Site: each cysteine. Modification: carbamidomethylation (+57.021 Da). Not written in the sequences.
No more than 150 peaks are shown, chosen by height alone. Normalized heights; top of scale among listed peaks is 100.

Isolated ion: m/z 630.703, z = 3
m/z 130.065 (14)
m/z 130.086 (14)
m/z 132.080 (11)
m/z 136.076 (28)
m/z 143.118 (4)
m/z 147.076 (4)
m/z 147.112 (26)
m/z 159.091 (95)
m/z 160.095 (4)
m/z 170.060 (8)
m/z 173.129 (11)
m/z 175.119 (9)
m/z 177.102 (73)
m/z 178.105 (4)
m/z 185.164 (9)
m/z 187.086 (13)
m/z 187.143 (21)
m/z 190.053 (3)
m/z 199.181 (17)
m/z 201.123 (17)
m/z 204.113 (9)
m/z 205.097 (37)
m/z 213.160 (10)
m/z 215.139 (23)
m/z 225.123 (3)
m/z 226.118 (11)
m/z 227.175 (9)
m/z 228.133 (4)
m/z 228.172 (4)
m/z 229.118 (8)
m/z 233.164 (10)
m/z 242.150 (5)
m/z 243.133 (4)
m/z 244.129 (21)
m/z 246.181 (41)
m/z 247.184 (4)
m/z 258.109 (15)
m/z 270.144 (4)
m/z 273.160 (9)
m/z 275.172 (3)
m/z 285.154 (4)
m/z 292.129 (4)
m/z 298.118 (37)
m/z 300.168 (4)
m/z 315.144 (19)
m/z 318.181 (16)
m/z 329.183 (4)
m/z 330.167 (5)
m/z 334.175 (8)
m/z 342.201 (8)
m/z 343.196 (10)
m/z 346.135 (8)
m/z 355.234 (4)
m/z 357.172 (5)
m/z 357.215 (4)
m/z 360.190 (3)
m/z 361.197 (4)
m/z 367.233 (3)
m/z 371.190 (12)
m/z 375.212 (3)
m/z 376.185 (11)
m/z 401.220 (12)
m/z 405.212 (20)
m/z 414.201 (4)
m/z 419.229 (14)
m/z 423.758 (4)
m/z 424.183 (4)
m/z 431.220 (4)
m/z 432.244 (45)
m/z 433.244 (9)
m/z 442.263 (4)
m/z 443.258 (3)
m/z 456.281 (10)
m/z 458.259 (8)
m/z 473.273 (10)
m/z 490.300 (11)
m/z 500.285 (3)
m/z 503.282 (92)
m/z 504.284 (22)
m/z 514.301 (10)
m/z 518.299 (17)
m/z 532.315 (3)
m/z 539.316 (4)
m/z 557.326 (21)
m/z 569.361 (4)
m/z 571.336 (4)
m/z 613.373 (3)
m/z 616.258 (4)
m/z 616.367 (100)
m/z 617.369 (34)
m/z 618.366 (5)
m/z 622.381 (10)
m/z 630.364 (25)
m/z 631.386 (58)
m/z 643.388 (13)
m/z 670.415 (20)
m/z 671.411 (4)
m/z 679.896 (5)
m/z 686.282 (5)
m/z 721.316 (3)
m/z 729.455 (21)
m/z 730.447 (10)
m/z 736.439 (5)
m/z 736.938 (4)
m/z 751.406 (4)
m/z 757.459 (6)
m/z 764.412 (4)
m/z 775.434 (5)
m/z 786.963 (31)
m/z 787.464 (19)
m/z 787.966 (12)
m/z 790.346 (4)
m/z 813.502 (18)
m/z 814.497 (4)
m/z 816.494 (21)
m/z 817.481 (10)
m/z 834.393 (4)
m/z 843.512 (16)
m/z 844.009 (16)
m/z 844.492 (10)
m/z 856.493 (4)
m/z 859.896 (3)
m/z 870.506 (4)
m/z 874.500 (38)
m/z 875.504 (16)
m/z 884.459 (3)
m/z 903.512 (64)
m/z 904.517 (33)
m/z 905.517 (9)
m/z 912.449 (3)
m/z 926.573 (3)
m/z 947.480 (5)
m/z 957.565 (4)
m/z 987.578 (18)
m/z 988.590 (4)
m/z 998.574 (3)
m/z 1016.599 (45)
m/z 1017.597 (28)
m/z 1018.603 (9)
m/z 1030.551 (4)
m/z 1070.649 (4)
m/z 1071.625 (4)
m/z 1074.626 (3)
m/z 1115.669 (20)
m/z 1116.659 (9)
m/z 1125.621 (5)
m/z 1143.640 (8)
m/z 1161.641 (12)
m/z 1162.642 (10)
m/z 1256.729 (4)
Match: GFITLDKVLSSLIAGEVK, probability 99%
Modified residues: none; Molecular formula: C87H148N20O26; Theoretical neutral mass: 1889.0874 Da; Intensity explained: 63%; Source protein: Cystathionine beta-synthase (100115316, A0A7M7GAW2); Taxon: Nasonia vitripennis; Precursor neutral mass: 1889.087 Da; Order taken from the database: G1-F2, G15-E16
What each peak is: 147.112 -> y1, 246.181 -> y2, 432.244 -> y4, 503.282 -> y5, 616.367 -> y6, 729.455 -> y7, 903.512 -> y9, 1016.599 -> y10, 1115.669 -> y11, 622.381 -> y12^2, 679.896 -> y13^2, 736.439 -> y14^2, 786.963 -> y15^2, 843.512 -> y16^2, 205.097 -> b2, 318.181 -> b3, 419.229 -> b4, 532.315 -> b5, 775.434 -> b7, 874.500 -> b8, 987.578 -> b9, 1074.626 -> b10, 1161.641 -> b11, 130.086 -> y1-NH3, 228.172 -> y2-H2O, 357.215 -> y3-H2O, 443.258 -> y9-H2O^2, 998.574 -> y10-H2O, 500.285 -> y10-NH3^2, 613.373 -> y12-H2O^2, 187.086 -> b2-H2O, 300.168 -> b3-H2O, 401.220 -> b4-H2O, 514.301 -> b5-H2O, 856.493 -> b8-H2O, 1143.640 -> b11-H2O, 1256.729 -> b12-H2O, 177.102 -> a2, 173.129 -> LS-CO internal, 185.164 -> VL-CO internal, 187.143 -> IT-CO internal, 199.181 -> LI-CO internal, 201.123 -> LS internal, 213.160 -> VL internal, 215.139 -> IT internal, 227.175 -> LI internal, 229.118 -> LD internal, 242.150 -> IAG internal, 244.129 -> DK internal, 258.109 -> AGE internal, 330.167 -> TLD internal, 343.196 -> DKV internal, 355.234 -> LIAG internal, 371.190 -> IAGE internal, 456.281 -> LDKV internal, 458.259 -> TLDK internal, 178.105 -> a2 M+1, 247.184 -> y2 M+1, 433.244 -> y4 M+1, 504.284 -> y5 M+1, 617.369 -> y6 M+1, 736.938 -> y14^2 M+1, 787.464 -> y15^2 M+1, 787.966 -> y15^2 M+2, 844.009 -> y16^2 M+1, 875.504 -> b8 M+1, 904.517 -> y9 M+1, 905.517 -> y9 M+2, 1017.597 -> y10 M+1, 1018.603 -> y10 M+2, 1162.642 -> b11 M+1

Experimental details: The sample material stems from Nasonia vitripennis. Cleaved with trypsin. Acquired on Q Exactive HF.